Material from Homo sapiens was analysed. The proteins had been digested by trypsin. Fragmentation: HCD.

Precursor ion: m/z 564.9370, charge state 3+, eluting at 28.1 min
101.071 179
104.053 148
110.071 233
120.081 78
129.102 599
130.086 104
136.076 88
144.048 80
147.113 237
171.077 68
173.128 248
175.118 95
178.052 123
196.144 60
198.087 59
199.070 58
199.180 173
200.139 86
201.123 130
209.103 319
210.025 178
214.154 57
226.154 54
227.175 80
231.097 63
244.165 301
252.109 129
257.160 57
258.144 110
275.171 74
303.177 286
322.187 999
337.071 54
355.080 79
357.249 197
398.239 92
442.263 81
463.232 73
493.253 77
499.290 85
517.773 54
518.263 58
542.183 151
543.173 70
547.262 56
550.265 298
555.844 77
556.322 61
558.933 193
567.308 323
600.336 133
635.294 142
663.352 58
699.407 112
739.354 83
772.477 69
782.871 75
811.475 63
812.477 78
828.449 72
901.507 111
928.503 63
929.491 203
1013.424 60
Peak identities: 147.113 -> y(1)+; 275.171 -> y(2)+; 463.232 -> y(4)+; 550.265 -> y(5)+; 663.352 -> y(6)+; 517.773 -> y(9)++; 567.308 -> y(10)++; 739.354 -> y(13)++; 782.871 -> y(14)++; 129.102 -> y(1)-H2O+; 130.086 -> y(1)-NH3+; 257.160 -> y(2)-H2O+; 258.144 -> y(2)-NH3+; 198.087 -> b(2)-H2O+; 199.070 -> b(2)-NH3+; 542.183 -> b(5)-H2O+; 543.173 -> b(5)-NH3+; 1013.424 -> b(9)-NH3+; 635.294 -> b(12)-H2O++; 101.071 -> a(1)+; 558.933 -> precursor-H2O+++; 104.053 -> imm(M)
Ranking:
* QSDNDVRNTISGMQK [confident]
Modifications: none; Molecular formula: C66H113N23O27S; Precursor error: -0.3 ppm; Stretches of unproven order: D3-D5, R7-T9, G12-M13